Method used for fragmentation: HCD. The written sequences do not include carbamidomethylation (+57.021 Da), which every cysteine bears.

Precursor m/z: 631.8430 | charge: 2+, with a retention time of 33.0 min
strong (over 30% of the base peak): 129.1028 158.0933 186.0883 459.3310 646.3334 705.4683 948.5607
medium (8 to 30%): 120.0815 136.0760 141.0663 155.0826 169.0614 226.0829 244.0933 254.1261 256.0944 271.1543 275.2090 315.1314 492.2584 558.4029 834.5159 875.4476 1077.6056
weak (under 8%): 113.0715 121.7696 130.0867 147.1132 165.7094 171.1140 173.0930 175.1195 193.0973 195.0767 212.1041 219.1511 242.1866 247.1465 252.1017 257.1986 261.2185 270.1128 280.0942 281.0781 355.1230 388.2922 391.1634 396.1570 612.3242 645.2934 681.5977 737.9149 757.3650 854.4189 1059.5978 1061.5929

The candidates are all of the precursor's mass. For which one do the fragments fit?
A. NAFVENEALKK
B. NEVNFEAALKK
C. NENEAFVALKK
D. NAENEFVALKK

Candidate D: NAENEFVALKK.

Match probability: 99%
Explained peaks:
- y1-18, 129.10
- b2, 186.09
- a2, 158.09
- y6, 705.47
- y8, 948.56
- y4, 459.33
- b3, 315.13
- y9, 1077.61
- y2, 275.21
- b2-17, 169.06
- int. EN-18, 226.08
- y5, 558.40
- imm. F, 120.08
- int. EN, 244.09
- y7, 834.52
- y3, 388.29
- int. NEF, 391.16
- y2-18, 257.20
- y1, 147.11
- int. LK, 242.19
- y9-18, 1059.60
- y1-17, 130.09
- int. FV-28, 219.15
- int. FV, 247.15
- int. VA, 171.11